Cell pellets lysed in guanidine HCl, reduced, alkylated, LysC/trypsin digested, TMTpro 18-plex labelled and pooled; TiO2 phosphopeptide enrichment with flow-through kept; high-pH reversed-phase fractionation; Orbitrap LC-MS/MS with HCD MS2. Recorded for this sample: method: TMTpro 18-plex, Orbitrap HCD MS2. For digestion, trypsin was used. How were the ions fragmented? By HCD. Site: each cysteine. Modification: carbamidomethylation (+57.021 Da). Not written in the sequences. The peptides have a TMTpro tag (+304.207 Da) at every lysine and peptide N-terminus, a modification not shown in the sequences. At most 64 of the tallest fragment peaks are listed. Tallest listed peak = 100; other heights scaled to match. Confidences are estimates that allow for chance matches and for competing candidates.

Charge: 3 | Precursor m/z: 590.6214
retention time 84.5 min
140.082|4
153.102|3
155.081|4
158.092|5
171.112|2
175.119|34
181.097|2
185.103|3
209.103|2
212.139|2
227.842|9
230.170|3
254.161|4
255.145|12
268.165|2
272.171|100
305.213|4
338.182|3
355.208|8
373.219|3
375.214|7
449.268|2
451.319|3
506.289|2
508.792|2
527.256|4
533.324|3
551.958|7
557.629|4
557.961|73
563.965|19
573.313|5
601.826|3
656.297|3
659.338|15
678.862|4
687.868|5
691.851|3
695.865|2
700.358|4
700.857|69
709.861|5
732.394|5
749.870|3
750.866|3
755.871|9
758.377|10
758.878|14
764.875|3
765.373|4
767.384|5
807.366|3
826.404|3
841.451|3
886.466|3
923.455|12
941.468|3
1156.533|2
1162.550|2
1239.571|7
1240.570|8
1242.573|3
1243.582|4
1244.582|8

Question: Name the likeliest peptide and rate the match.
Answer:
* GSGSRPGIEGDT(ph)PR | 0.99

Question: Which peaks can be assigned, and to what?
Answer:
m/z 272.171: y2
m/z 557.961: parent-H3PO4(3+)
m/z 700.857: b12-H3PO4(2+)
m/z 175.119: y1
m/z 659.338: b11(2+)
m/z 923.455: y9-H3PO4
m/z 255.145: y2-NH3
m/z 355.208: y3-H3PO4
m/z 375.214: b5(2+)
m/z 158.092: y1-NH3
m/z 573.313: b9(2+)
m/z 732.394: b5-NH3
m/z 527.256: y5-H3PO4
m/z 254.161: y2-H2O
m/z 155.081: internal-PG
m/z 305.213: whole tag
m/z 826.404: y8-H3PO4
m/z 656.297: y6-H3PO4
m/z 601.826: b10(2+)
m/z 886.466: b7-NH3
m/z 508.792: b8(2+)
m/z 506.289: b3
m/z 268.165: internal-PGI
m/z 449.268: b2
m/z 171.112: internal-GI

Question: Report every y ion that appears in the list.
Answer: y1 and y2.

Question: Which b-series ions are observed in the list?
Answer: b2, b3, b5, b8, b9, b10 and b11.